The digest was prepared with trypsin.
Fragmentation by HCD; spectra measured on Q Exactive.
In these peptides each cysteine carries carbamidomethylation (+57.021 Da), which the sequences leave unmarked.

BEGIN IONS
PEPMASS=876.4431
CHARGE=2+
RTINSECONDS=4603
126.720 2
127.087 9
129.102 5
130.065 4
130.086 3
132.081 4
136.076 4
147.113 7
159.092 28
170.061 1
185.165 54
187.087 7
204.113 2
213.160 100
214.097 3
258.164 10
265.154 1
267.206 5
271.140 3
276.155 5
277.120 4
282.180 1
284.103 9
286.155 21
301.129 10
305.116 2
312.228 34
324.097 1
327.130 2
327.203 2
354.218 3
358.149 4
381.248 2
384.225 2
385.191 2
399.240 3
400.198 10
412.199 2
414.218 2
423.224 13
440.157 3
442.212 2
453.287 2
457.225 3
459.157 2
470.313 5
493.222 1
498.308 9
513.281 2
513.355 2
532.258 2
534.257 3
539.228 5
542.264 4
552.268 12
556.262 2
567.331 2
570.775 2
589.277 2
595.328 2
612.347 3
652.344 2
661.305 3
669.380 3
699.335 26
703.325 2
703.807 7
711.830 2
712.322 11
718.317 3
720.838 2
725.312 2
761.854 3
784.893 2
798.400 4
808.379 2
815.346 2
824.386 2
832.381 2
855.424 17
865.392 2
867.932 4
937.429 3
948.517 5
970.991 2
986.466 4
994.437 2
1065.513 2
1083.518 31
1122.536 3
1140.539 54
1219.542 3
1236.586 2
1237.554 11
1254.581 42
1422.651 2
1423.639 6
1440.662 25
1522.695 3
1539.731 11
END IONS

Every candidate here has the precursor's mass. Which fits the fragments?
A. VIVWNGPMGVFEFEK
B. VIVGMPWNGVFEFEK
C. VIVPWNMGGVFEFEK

Answer: A (VIVWNGPMGVFEFEK).

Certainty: very strong, 99%
Fragment ions: 129.102 -> y1-H2O+ | 130.086 -> y1-NH3+ | 147.113 -> y1+ | 159.092 -> imm. W | 185.165 -> a2+ | 213.160 -> b2+ | 276.155 -> y2+ | 277.120 -> int(FE) | 286.155 -> int(VW) | 301.129 -> int(WN) | 312.228 -> b3+ | 358.149 -> int(WNG) | 385.191 -> int(PMGV) | 399.240 -> int(IVW) | 400.198 -> int(VWN) | 423.224 -> y3+ | 470.313 -> a4+ | 498.308 -> b4+ | 513.281 -> int(IVWN) | 532.258 -> int(PMGVF) | 534.257 -> y4-H2O+ | 542.264 -> y9++ | 552.268 -> y4+ | 570.775 -> y10++ | 595.328 -> b5-NH3+ | 612.347 -> b5+ | 652.344 -> b6-NH3+ | 661.305 -> int(PMGVFE) | 699.335 -> y5+ | 711.830 -> y12-H2O++ | 712.322 -> y12-NH3++ | 720.838 -> y12++ | 761.854 -> y13-NH3++ | 798.400 -> y6+ | 855.424 -> y7+ | 867.932 -> prec-NH3++ | 986.466 -> y8+ | 1065.513 -> y9-H2O+ | 1083.518 -> y9+ | 1122.536 -> y10-H2O+ | 1140.539 -> y10+ | 1237.554 -> y11-NH3+ | 1254.581 -> y11+ | 1422.651 -> y12-H2O+ | 1423.639 -> y12-NH3+ | 1440.662 -> y12+ | 1522.695 -> y13-NH3+ | 1539.731 -> y13+